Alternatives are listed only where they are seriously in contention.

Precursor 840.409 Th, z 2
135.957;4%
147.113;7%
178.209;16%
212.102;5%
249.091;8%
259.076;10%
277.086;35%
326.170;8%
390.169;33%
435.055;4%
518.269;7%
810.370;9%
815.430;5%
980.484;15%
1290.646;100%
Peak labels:
147.113 → y1 +K
518.269 → y4 +GQW
810.370 → y6 +YE
980.484 → y8 +GI
1290.646 → y11 +PNV
277.086 → b2 +M(ox)E
390.169 → b3 +I
259.076 → b2-H2O
326.170 → b3-CH4SO
249.091 → a2
212.102 → internal PN
Potential peptides:
1) M(ox)EIPNVGIYEGQWK - 90%
Modifications: oxidation on M1 | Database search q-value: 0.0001 | Measured neutral mass: 1678.803 Da | Residues whose order the peaks leave open: M1-E2, P4-V6, G7-I8, Y9-E10, G11-W13

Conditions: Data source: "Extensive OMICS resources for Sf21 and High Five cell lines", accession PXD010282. Organisms in this study: Spodoptera frugiperda and Trichoplusia ni. Experimental condition: strain: High Five; material: cells; extract: tryptic peptides, high pH reversed-phase prefractionated; method: MaxQuant Andromeda peak list, HCD FTMS. Digestion: trypsin. The peak lists were processed by MaxQuant, which moves fragments of known charge to their 1+ m/z.